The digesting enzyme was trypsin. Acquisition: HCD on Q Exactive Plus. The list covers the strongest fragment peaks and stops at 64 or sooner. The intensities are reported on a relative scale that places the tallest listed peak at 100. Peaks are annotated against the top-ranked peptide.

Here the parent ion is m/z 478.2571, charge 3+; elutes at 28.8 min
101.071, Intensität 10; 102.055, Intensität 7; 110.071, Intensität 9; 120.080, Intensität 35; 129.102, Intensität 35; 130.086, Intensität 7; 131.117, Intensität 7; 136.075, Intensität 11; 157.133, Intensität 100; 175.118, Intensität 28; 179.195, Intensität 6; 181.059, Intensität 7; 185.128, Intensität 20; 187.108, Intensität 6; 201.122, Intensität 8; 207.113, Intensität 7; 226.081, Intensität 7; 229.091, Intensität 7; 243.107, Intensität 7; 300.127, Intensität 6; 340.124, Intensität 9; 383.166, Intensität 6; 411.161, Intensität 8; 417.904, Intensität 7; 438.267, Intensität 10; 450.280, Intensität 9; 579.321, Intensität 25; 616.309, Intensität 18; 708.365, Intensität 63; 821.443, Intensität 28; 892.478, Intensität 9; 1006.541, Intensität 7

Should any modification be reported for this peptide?
No, there is none to report.

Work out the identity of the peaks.
157.133 (a(2)), 708.365 (y(5)), 120.080 (immonium F), 175.118 (y(1)), 821.443 (y(6)), 579.321 (y(4)), 185.128 (b(2)), 616.309 (y(10)-NH3²⁺), 101.071 (immonium Q), 450.280 (y(3)), 892.478 (y(7)), 1006.541 (y(8)), 229.091 (internal NN), 102.055 (immonium E), 243.107 (internal QN), 300.127 (internal NNA)

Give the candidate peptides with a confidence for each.
ALQNNAIEEFKR
Posterior probability: 0.99
Other candidates: none found

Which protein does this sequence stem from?
Chromosomal replication initiator protein DnaA (dnaA, Q9KVX6), residues 213 to 224.

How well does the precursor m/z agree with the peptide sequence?
The theoretical value, m/z 478.2563, yields a relative error of +1.7 ppm.